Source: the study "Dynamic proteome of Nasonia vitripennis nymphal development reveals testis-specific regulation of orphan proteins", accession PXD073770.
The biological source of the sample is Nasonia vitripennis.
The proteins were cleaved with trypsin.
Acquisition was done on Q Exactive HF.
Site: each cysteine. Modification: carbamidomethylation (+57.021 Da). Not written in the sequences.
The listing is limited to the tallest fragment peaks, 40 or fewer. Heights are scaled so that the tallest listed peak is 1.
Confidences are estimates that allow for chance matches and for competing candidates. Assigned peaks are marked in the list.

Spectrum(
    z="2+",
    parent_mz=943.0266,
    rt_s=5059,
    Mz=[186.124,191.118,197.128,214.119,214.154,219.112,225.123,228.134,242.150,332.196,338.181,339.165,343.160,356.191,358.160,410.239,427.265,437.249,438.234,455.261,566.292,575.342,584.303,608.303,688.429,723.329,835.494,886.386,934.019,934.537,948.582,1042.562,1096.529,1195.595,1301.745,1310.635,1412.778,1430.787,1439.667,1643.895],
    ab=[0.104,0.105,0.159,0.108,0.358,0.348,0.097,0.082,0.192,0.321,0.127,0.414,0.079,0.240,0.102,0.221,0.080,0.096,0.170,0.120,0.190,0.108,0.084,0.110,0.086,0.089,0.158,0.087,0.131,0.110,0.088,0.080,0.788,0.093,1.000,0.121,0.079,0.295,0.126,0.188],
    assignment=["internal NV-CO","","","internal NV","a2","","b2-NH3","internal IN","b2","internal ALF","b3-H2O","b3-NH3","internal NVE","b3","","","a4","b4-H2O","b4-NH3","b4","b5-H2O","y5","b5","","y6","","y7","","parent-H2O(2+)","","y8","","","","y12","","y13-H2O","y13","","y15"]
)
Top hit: QINVEPANALFLTDVIK
How sure: secure
Modified residues: none
Elemental formula: C86H141N21O26
Precursor error: +1.6 ppm
Bonds covered: 8 of 16
Precursor neutral mass: 1884.039 Da